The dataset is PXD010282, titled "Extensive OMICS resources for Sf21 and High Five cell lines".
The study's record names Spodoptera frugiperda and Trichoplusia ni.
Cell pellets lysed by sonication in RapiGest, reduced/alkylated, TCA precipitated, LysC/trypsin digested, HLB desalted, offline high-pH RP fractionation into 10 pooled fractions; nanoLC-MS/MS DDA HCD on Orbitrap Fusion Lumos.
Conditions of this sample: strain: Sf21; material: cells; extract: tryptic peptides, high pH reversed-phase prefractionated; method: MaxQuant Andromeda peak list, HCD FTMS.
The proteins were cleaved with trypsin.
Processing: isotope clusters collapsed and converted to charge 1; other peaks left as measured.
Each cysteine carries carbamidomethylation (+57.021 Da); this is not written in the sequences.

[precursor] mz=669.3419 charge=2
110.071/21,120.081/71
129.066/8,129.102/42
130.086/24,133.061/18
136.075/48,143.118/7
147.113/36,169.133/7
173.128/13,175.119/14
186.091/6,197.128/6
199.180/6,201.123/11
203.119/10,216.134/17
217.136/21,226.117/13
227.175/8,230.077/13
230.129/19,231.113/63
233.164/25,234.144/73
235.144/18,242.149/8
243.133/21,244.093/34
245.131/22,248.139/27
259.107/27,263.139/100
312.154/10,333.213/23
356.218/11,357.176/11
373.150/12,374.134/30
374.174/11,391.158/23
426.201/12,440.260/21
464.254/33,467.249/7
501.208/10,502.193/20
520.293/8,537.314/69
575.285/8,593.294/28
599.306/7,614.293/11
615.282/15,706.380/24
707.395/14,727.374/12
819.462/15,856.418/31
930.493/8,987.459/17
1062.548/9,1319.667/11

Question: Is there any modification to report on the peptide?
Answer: No, none to report.

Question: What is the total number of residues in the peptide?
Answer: Number of residues: 11.

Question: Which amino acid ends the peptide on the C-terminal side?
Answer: Lysine (K)

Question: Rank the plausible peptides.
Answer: QFDQLLEMVSK (secure)

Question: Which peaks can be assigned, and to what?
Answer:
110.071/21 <?>,120.081/71 <F immonium>
129.066/8 <?>,129.102/42 <y(1)-H2O>
130.086/24 <y(1)-NH3>,133.061/18 <?>
136.075/48 <?>,143.118/7 <?>
147.113/36 <y(1)>,169.133/7 <?>
173.128/13 <?>,175.119/14 <?>
186.091/6 <?>,197.128/6 <?>
199.180/6 <int(LL-CO)>,201.123/11 <?>
203.119/10 <?>,216.134/17 <y(2)-H2O>
217.136/21 <?>,226.117/13 <?>
227.175/8 <int(LL)>,230.077/13 <?>
230.129/19 <?>,231.113/63 <?>
233.164/25 <?>,234.144/73 <y(2)>
235.144/18 <?>,242.149/8 <int(QL)>
243.133/21 <int(LE)>,244.093/34 <int(DQ)>
245.131/22 <?>,248.139/27 <a(2)>
259.107/27 <b(2)-NH3>,263.139/100 <?>
312.154/10 <?>,333.213/23 <y(3)>
356.218/11 <int(LLE)>,357.176/11 <int(DQL)>
373.150/12 <b(3)-H2O>,374.134/30 <b(3)-NH3>
374.174/11 <int(LEM)>,391.158/23 <b(3)>
426.201/12 <?>,440.260/21 <?>
464.254/33 <y(4)>,467.249/7 <?>
501.208/10 <b(4)-H2O>,502.193/20 <b(4)-NH3>
520.293/8 <?>,537.314/69 <?>
575.285/8 <y(5)-H2O>,593.294/28 <y(5)>
599.306/7 <?>,614.293/11 <b(5)-H2O>
615.282/15 <b(5)-NH3>,706.380/24 <y(6)>
707.395/14 <?>,727.374/12 <b(6)-H2O>
819.462/15 <y(7)>,856.418/31 <b(7)-H2O>
930.493/8 <y(8)-NH3>,987.459/17 <b(8)-H2O>
1062.548/9 <y(9)>,1319.667/11 <?>

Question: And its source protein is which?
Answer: DnaJ homolog subfamily C member 13 isoform X1 (LOC118265857, A0A9R0DP39, Spodoptera frugiperda), residues 555 to 565; it is shared, with other genes numbering 2.